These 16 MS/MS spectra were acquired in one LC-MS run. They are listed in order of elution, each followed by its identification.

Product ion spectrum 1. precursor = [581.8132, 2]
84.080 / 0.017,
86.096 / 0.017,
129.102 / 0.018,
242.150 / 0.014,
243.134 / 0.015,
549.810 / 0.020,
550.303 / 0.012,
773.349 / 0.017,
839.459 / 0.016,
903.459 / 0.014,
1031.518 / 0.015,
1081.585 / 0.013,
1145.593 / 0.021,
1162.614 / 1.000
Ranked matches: {"KM(+15.99)EKEIQQL": "strong"}
Backbone bonds with an ion: 2 of 8; Neutral mass: 1161.612 Da
Assignments: 84.080 is immonium K-NH3, 86.096 is immonium L/I, 242.150 is y2-H2O, 243.134 is y2-NH3, 549.810 is precursor-CH4SO(2+), 839.459 is b7-CH4SO, 903.459 is b7, 1031.518 is b8, 1162.614 is precursor

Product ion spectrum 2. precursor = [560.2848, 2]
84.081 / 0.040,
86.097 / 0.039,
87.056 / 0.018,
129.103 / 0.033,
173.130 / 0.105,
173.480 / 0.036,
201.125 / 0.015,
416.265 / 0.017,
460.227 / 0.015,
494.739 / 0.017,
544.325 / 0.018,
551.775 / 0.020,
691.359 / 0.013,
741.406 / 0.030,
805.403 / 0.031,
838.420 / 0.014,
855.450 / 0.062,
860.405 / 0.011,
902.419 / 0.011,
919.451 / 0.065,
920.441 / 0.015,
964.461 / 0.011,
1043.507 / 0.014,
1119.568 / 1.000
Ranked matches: {"SLNNM(+15.99)QRQL": "very strong"}
Backbone bonds with an ion: 7 of 8; Neutral mass: 1118.555 Da
Assignments: 86.097 is immonium L/I, 87.056 is immonium N, 173.130 is a2, 201.125 is b2, 416.265 is y3, 460.227 is y7(2+), 494.739 is b8(2+), 544.325 is y4, 551.775 is precursor-NH3(2+), 691.359 is y5, 741.406 is y6-CH4SO, 805.403 is y6, 855.450 is y7-CH4SO, 860.405 is b7, 902.419 is y7-NH3, 919.451 is y7, 1119.568 is precursor

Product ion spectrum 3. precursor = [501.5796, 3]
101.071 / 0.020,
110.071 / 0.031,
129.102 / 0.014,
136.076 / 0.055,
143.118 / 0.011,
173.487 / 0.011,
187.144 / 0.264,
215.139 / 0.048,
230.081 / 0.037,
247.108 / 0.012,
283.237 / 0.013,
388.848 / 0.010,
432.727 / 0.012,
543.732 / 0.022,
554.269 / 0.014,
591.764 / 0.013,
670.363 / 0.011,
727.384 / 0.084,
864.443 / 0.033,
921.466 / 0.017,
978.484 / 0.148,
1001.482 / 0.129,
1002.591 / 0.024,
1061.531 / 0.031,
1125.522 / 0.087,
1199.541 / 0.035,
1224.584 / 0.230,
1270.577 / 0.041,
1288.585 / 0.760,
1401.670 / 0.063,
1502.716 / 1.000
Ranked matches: {"TLYM(+15.99)GGHGSRHSLA": "very strong"}
Backbone bonds with an ion: 8 of 13; Neutral mass: 1501.717 Da
Assignments: 110.071 is immonium H, 136.076 is immonium Y, 187.144 is a2, 215.139 is b2, 432.727 is y8(2+), 670.363 is y6, 727.384 is y7, 864.443 is y8, 921.466 is y9, 978.484 is y10, 1061.531 is y11-CH4SO, 1125.522 is y11, 1224.584 is y12-CH4SO, 1270.577 is y12-H2O, 1288.585 is y12, 1401.670 is y13, 1502.716 is precursor

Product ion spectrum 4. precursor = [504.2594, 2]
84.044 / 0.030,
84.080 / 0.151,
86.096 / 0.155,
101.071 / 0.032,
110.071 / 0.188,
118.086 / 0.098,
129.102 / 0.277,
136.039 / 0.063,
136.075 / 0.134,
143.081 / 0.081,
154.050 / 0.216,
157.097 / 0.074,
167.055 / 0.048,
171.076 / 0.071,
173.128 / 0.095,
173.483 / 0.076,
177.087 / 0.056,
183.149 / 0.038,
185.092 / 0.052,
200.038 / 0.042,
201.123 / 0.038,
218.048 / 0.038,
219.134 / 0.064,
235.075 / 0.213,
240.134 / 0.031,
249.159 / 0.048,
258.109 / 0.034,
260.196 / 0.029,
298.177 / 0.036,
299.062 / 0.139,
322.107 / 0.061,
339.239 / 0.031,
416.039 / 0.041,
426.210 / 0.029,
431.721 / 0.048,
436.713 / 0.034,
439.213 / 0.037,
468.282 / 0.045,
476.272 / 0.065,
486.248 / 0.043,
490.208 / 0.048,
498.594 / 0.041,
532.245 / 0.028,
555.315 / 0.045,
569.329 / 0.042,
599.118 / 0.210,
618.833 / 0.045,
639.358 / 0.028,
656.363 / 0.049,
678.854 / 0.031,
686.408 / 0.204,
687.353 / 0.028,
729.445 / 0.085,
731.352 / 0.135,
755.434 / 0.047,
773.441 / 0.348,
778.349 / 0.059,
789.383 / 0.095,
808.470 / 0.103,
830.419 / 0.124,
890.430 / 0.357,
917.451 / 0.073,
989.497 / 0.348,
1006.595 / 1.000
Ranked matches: {"SM(+15.99)SPIKETV": "very strong"}
Backbone bonds with an ion: 5 of 8; Neutral mass: 1006.504 Da
Assignments: 84.044 is immonium E-H2O, 84.080 is immonium K-NH3, 86.096 is immonium L/I, 118.086 is y1, 171.076 is b2-CH4SO, 201.123 is y2-H2O, 219.134 is y2, 235.075 is b2, 258.109 is b3-CH4SO, 298.177 is SPI internal, 322.107 is b3, 339.239 is PIK internal, 436.713 is b8-H2O(2+), 468.282 is PIKE internal, 476.272 is y4, 532.245 is b5, 569.329 is PIKET internal, 686.408 is y6, 755.434 is y7-H2O, 773.441 is y7, 789.383 is b7, 890.430 is b8

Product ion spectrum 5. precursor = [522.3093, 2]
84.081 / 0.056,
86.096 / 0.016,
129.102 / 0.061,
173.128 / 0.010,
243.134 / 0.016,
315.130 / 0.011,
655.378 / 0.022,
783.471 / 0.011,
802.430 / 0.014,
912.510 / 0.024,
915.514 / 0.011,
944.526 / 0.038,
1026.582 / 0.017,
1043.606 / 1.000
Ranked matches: {"KLDAQVKEL": "strong"}
Backbone bonds with an ion: 5 of 8; Neutral mass: 1042.604 Da
Assignments: 84.081 is immonium K-NH3, 86.096 is immonium L/I, 243.134 is y2-H2O, 655.378 is b6, 783.471 is b7, 802.430 is y7, 912.510 is b8, 915.514 is y8, 1043.606 is precursor

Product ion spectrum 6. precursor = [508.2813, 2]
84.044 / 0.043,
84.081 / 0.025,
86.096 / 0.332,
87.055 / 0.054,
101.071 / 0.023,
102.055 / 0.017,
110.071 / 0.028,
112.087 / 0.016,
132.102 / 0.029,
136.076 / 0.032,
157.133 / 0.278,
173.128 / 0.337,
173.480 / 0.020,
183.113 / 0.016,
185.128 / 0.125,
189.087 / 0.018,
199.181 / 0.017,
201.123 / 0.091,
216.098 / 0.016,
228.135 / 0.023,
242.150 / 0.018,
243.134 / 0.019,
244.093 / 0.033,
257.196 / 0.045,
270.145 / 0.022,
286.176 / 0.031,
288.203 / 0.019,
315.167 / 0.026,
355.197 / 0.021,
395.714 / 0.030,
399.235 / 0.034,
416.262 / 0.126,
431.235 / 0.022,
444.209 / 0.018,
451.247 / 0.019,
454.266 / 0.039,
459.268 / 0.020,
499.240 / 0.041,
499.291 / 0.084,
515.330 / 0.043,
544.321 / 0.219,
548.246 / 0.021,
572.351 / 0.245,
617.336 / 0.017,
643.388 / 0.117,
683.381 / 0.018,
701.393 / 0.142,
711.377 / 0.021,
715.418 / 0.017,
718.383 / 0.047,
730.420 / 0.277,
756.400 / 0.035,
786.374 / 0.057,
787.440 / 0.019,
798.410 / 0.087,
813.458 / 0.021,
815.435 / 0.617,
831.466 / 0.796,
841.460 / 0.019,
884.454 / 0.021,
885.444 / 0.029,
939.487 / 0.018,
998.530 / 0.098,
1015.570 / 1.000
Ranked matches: {"SLNEGVRQL": "very strong"}
Backbone bonds with an ion: 7 of 8; Neutral mass: 1014.548 Da
Assignments: 84.044 is immonium E-H2O, 86.096 is immonium L/I, 87.055 is immonium N, 101.071 is immonium Q, 102.055 is immonium E, 112.087 is immonium R-NH3, 132.102 is y1, 173.128 is a2, 183.113 is b2-H2O, 201.123 is b2, 242.150 is y2-H2O, 243.134 is y2-NH3, 315.167 is b3, 399.235 is y3-NH3, 416.262 is y3, 444.209 is b4, 515.330 is y4, 572.351 is y5, 683.381 is y6-H2O, 701.393 is y6, 756.400 is b7, 798.410 is y7-NH3, 815.435 is y7, 884.454 is b8

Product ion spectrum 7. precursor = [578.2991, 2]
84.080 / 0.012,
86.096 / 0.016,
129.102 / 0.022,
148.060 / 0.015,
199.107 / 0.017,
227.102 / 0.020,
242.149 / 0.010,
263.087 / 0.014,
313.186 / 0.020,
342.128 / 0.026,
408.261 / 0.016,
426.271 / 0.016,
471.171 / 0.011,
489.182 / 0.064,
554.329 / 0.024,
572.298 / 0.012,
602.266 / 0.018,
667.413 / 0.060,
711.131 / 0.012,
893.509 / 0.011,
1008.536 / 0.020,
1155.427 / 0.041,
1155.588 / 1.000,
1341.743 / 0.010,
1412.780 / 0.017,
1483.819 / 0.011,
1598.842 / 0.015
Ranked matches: {"PSKIQLPEDE": "very strong"}
Backbone bonds with an ion: 6 of 9; Neutral mass: 1154.584 Da
Assignments: 84.080 is immonium K-NH3, 86.096 is immonium L/I, 148.060 is y1, 263.087 is y2, 313.186 is b3, 408.261 is b4-H2O, 426.271 is b4, 471.171 is y4-H2O, 489.182 is y4, 554.329 is b5, 602.266 is y5, 667.413 is b6, 893.509 is b8, 1008.536 is b9, 1155.588 is precursor

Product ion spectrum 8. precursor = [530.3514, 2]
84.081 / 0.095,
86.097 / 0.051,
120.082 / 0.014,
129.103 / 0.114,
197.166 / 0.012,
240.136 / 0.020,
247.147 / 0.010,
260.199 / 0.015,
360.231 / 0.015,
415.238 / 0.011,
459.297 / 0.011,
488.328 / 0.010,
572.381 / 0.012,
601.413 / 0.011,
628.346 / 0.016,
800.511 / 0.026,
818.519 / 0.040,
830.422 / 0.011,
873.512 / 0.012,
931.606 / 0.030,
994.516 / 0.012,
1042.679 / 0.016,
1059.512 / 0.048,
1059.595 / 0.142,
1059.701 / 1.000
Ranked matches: {"KLFVIAQKI": "strong"}
Backbone bonds with an ion: 5 of 8; Neutral mass: 1058.688 Da
Assignments: 84.081 is immonium K-NH3, 86.097 is immonium L/I, 120.082 is immonium F, 260.199 is y2, 459.297 is y4, 488.328 is b4, 572.381 is y5, 601.413 is b5, 800.511 is b7, 818.519 is y7, 931.606 is y8, 1059.701 is precursor

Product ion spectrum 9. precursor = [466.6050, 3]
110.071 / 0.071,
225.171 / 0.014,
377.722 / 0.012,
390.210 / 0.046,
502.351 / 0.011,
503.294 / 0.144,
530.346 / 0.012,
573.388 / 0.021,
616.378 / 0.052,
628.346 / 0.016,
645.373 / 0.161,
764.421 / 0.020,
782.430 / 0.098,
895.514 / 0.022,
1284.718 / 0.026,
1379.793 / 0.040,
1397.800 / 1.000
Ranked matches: {"RIFLDHIGGTRL": "strong"}
Backbone bonds with an ion: 4 of 11; Neutral mass: 1396.793 Da
Assignments: 110.071 is immonium H, 502.351 is a4, 503.294 is y5, 530.346 is b4, 616.378 is y6, 628.346 is b5-NH3, 645.373 is b5, 764.421 is b6-H2O, 782.430 is b6, 895.514 is b7, 1397.800 is precursor

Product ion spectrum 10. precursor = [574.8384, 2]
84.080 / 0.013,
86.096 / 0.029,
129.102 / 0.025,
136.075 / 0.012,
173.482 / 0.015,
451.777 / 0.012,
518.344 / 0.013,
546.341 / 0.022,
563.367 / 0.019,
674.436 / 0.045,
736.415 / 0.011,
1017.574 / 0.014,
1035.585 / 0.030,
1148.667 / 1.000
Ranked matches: {"RILYKLDDL": "strong"}
Backbone bonds with an ion: 4 of 8; Neutral mass: 1147.662 Da
Assignments: 84.080 is immonium K-NH3, 86.096 is immonium L/I, 136.075 is immonium Y, 451.777 is b7(2+), 518.344 is a4, 546.341 is b4, 674.436 is b5, 1017.574 is b8, 1148.667 is precursor

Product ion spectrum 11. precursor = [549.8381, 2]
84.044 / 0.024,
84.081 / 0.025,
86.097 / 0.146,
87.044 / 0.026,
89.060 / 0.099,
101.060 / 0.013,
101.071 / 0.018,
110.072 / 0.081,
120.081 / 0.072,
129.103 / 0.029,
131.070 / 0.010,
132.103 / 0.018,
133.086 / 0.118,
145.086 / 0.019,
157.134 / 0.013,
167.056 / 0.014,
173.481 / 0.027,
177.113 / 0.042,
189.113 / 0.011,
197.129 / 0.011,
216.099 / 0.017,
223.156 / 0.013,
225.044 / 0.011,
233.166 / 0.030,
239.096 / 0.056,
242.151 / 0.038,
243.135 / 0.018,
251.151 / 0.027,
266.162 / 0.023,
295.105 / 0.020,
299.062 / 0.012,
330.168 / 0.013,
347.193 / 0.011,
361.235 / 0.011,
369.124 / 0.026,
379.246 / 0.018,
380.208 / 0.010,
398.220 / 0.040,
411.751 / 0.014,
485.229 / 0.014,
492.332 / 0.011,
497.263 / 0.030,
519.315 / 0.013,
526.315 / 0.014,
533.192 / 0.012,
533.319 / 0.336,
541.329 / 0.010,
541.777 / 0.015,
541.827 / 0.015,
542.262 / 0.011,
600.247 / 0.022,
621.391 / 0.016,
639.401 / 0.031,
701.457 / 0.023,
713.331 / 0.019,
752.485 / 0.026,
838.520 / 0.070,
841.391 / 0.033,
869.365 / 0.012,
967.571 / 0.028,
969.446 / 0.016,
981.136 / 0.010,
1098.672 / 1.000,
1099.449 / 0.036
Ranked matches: {"FLHKLISQI": "very strong"}
Backbone bonds with an ion: 6 of 8; Neutral mass: 1097.662 Da
Assignments: 84.044 is immonium Q-NH3, 84.081 is immonium K-NH3, 86.097 is immonium L/I, 101.071 is immonium Q, 110.072 is immonium H, 120.081 is immonium F, 132.103 is y1, 233.166 is a2, 242.151 is y2-H2O, 243.135 is y2-NH3, 330.168 is y3-NH3, 347.193 is y3, 379.246 is LHK internal, 380.208 is b3-H2O, 398.220 is b3, 411.751 is b7-NH3(2+), 492.332 is LHKL internal, 526.315 is b4, 541.329 is precursor-NH3(2+), 621.391 is b5-H2O, 639.401 is b5, 701.457 is y6, 752.485 is b6, 838.520 is y7, 967.571 is b8, 1098.672 is precursor

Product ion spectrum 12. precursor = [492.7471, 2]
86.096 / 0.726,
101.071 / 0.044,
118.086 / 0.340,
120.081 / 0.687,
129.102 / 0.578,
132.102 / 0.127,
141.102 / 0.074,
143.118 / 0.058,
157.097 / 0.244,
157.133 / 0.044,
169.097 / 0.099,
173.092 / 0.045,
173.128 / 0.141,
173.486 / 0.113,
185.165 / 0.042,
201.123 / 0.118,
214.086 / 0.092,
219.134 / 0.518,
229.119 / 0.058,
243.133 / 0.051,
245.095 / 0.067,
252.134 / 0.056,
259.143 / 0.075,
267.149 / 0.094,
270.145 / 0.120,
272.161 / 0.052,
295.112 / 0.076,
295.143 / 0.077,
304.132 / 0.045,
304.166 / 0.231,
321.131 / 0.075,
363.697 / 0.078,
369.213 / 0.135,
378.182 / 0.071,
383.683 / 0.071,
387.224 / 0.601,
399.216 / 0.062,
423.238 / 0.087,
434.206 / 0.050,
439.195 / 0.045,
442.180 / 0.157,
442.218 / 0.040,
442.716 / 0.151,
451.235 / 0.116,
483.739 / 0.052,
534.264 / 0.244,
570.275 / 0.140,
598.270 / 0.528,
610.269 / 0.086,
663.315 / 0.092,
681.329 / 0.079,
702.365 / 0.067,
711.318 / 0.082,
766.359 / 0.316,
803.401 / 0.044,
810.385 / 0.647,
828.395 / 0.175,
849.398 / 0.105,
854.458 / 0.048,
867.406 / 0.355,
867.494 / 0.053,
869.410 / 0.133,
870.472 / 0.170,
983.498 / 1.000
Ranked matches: {"GVFFM(+15.99)PATV": "very strong"}
Backbone bonds with an ion: 6 of 8; Neutral mass: 983.480 Da
Assignments: 118.086 is y1, 120.081 is immonium F, 129.102 is a2, 141.102 is PA-CO internal, 157.097 is b2, 169.097 is PA internal, 173.092 is AT internal, 201.123 is y2-H2O, 219.134 is y2, 245.095 is M(+15.99)P internal, 252.134 is PAT-H2O internal, 267.149 is FF-CO internal, 270.145 is PAT internal, 272.161 is y3-H2O, 295.112 is FM(+15.99) internal, 295.143 is FF internal, 304.166 is b3, 369.213 is y4-H2O, 387.224 is y4, 423.238 is a4, 442.180 is FFM(+15.99) internal, 451.235 is b4, 483.739 is precursor-H2O(2+), 534.264 is y5, 570.275 is a5, 598.270 is b5, 663.315 is y6-H2O, 681.329 is y6, 702.365 is b7-CH4SO, 766.359 is b7, 810.385 is y7-H2O, 828.395 is y7, 849.398 is b8-H2O, 867.406 is b8

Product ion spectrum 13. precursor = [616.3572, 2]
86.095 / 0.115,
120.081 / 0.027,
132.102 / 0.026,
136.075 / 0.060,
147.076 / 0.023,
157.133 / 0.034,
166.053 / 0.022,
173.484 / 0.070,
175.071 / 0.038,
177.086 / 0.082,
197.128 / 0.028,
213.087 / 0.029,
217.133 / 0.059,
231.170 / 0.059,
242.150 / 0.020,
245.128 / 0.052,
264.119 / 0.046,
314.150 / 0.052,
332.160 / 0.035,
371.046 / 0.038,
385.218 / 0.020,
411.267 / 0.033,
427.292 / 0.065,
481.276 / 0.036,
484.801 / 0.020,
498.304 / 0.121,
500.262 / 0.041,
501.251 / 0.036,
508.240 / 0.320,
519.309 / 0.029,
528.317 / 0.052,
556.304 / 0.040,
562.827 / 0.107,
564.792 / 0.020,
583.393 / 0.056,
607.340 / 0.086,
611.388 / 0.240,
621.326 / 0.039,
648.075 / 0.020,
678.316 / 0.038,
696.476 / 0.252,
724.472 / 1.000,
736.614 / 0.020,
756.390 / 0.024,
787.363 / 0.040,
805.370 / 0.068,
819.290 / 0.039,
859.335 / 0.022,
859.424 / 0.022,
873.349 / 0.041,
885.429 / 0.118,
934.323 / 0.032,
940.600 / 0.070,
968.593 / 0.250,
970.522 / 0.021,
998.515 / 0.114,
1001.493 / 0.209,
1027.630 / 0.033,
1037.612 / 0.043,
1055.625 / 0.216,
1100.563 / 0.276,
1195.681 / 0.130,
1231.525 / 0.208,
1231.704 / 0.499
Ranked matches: {"RLVELLPFSSA": "very strong"}
Backbone bonds with an ion: 6 of 10; Neutral mass: 1230.700 Da
Assignments: 86.095 is immonium L/I, 120.081 is immonium F, 147.076 is SS-CO internal, 175.071 is SS internal, 177.086 is y2, 217.133 is PF-CO internal, 245.128 is PF internal, 264.119 is y3, 314.150 is PFS-H2O internal, 332.160 is PFS internal, 411.267 is b7(2+), 481.276 is b4-NH3, 484.801 is b8(2+), 498.304 is b4, 508.240 is y5, 519.309 is b9-H2O(2+), 528.317 is b9(2+), 562.827 is b10-H2O(2+), 583.393 is a5, 611.388 is b5, 621.326 is y6, 696.476 is a6, 724.472 is b6, 940.600 is a8, 968.593 is b8, 1027.630 is a9, 1037.612 is b9-H2O, 1055.625 is b9, 1231.704 is precursor

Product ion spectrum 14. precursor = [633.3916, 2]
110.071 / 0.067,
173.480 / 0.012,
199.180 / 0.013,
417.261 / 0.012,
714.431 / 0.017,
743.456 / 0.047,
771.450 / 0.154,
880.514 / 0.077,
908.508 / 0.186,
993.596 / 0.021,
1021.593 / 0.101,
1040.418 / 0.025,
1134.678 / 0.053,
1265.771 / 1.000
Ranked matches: {"RLFPLSGHLLL": "very strong"}
Backbone bonds with an ion: 6 of 10; Neutral mass: 1264.769 Da
Assignments: 110.071 is immonium H, 417.261 is b3, 714.431 is b6, 743.456 is a7, 771.450 is b7, 880.514 is a8, 908.508 is b8, 993.596 is a9, 1021.593 is b9, 1134.678 is b10, 1265.771 is precursor

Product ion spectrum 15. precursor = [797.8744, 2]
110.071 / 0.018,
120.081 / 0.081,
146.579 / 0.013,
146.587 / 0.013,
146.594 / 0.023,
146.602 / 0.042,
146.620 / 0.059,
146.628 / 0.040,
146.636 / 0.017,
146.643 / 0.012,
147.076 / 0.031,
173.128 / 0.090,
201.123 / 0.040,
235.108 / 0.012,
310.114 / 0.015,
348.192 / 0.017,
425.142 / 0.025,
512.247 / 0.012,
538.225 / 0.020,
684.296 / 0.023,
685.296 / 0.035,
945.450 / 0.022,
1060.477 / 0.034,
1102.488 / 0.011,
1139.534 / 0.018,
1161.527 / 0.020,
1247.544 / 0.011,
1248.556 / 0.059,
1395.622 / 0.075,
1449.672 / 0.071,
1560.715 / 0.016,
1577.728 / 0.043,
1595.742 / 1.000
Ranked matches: {"SLFSTDFLDGHDLQ": "strong"}
Backbone bonds with an ion: 5 of 13; Neutral mass: 1593.734 Da
Assignments: 110.071 is immonium H, 120.081 is immonium F, 147.076 is y1, 173.128 is a2, 201.123 is b2, 348.192 is b3, 512.247 is y4, 684.296 is y6, 1247.544 is y11

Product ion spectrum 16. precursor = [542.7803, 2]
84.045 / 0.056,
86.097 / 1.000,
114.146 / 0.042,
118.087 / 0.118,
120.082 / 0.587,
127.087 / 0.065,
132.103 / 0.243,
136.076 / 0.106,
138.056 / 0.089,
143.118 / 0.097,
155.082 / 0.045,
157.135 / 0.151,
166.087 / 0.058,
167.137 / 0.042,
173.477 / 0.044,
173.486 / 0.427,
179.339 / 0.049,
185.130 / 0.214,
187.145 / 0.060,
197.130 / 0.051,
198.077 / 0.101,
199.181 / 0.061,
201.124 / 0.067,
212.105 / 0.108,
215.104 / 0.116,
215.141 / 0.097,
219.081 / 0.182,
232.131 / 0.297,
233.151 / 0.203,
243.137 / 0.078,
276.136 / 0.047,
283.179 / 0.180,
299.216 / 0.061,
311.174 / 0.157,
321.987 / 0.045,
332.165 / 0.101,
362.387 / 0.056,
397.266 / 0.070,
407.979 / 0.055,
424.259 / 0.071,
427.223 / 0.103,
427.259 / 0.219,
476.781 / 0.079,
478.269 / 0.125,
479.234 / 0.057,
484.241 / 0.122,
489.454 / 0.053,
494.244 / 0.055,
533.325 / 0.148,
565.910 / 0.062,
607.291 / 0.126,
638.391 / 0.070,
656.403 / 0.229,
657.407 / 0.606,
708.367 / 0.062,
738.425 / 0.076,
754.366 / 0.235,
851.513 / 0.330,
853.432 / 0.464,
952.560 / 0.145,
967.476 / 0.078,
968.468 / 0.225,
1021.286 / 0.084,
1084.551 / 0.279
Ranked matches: {"AM(+15.99)LFQFVNV": "very strong"}
Backbone bonds with an ion: 7 of 8; Neutral mass: 1083.546 Da
Assignments: 84.045 is immonium Q-NH3, 86.097 is immonium L/I, 118.087 is y1, 120.082 is immonium F, 155.082 is b2-CH4SO, 215.104 is y2-NH3, 219.081 is b2, 232.131 is y2, 332.165 is b3, 478.269 is y4, 479.234 is b4, 607.291 is b5, 754.366 is b6, 853.432 is b7, 967.476 is b8, 1084.551 is precursor

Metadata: The sample comes from Homo sapiens. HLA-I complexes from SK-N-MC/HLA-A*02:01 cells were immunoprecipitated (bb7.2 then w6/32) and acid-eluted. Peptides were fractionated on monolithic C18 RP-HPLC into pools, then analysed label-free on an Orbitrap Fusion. Keep in mind that nobody digested this sample with a protease before measuring it. Data acquired on Orbitrap Fusion.